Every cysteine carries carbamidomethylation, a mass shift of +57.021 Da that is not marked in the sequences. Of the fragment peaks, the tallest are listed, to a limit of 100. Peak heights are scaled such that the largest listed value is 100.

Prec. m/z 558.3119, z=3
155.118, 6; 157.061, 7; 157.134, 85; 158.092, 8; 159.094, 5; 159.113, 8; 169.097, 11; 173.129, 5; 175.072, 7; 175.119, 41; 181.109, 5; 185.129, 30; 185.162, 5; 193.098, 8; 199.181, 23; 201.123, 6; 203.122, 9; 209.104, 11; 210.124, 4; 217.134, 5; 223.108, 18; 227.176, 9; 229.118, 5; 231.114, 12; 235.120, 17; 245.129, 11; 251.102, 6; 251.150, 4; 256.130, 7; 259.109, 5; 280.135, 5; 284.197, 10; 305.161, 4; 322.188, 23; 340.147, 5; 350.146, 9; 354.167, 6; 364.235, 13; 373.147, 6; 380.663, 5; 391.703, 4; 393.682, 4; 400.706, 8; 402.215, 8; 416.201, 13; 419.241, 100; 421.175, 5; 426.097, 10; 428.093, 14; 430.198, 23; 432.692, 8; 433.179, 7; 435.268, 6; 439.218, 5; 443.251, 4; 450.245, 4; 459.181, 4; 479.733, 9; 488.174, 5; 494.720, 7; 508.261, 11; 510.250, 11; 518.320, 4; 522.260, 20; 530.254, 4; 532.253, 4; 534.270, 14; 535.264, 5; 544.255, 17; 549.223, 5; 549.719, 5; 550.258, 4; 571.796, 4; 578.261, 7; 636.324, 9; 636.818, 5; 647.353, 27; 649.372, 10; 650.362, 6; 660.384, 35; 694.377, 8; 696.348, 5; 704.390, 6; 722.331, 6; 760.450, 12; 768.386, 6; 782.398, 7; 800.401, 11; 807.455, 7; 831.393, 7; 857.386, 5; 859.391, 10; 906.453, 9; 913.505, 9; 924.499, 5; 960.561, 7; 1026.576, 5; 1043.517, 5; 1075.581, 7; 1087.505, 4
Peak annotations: 158.092 = y1-NH3; 175.119 = y1; 199.181 = a2; 210.124 = y3(2+); 227.176 = b2; 305.161 = y2-NH3; 322.188 = y2; 350.146 = internal-PHN(+0.98); 364.235 = b3; 391.703 = b7-H2O(2+); 400.706 = b7(2+); 402.215 = y3-NH3; 419.241 = y3; 534.270 = y4; 647.353 = y5; 696.348 = b6-NH3; 782.398 = b7-H2O; 800.401 = b7; 960.561 = y8; 1026.576 = b9; 1075.581 = y9
First choice: ILHPHN(+0.98)SLLLDPFR
Chance of being right: 98%
Modified residues: deamidation on N6 | Chemical formula: C78H121N21O20 | Calculated monoisotopic mass: 1671.9097 Da | Error: +2.5 ppm | Matched intensity: 32% | Backbone bonds with an ion: 10 of 13 | Source protein: Serine protease nudel (692672, A0A8R2C6P3) | Protein positions: 1962-1975 | Taxon: Bombyx mori | Measured neutral mass: 1671.914 Da

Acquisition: The sample derives from Bombyx mori. Sample conditions: material: whole animal; time: egg, freshly laid (white); stage: egg. The proteins underwent trypsin digestion. Instrument: Orbitrap Exploris 480; fragmentation: HCD.